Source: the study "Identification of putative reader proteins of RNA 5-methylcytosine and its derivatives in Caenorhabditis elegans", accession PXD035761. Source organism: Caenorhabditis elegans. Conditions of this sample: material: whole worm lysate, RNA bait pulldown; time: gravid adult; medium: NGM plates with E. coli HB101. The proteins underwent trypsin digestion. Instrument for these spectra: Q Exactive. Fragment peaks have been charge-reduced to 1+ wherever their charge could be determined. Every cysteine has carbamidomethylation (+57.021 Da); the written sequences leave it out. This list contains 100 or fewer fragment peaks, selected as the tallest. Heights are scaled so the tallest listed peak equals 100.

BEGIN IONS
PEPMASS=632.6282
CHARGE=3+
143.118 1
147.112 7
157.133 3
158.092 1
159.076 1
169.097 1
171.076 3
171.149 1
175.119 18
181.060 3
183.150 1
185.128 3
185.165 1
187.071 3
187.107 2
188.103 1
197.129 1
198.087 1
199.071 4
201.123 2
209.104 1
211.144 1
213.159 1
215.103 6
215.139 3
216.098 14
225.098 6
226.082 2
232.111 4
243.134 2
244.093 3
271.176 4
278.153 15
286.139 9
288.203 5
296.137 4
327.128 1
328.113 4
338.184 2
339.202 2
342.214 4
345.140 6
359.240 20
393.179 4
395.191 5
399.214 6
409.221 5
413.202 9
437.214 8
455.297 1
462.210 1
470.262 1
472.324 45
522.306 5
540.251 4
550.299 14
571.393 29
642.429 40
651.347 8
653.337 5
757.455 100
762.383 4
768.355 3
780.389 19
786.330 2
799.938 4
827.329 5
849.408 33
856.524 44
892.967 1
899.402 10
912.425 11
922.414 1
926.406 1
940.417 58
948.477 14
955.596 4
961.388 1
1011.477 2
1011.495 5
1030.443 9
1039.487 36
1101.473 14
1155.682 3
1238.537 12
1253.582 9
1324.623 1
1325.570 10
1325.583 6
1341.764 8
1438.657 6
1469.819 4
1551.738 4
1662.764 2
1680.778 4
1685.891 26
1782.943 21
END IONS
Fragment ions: y1 +K at 147.11 | y2 +M at 278.15 | y3 +D at 393.18 | y4 +F at 540.25 | y5 +L at 653.34 | y6 +D at 768.36 | y7 +M at 899.40 | y8 +M at 1030.44 | y9 +A at 1101.47 | y10 +H at 1238.54 | y11 +S at 1325.57 | y12 +I at 1438.66 | y13 +I at 1551.74 | y14 +E at 1680.78 | b2 +TN at 216.10 | b3 +E at 345.14 | y14-H2O at 1662.76 | b2-H2O at 198.09 | b2-NH3 at 199.07 | b3-H2O at 327.13 | b3-NH3 at 328.11 | b8-NH3 at 849.41 | a2 at 188.10
Suggested sequence: TNEIISHAMMDLFDMK, 99%
Error: +0.0 ppm; Explained intensity: 20%; Cleavages seen: 14 of 15; Species: Caenorhabditis elegans; Neutral mass: 1894.863 Da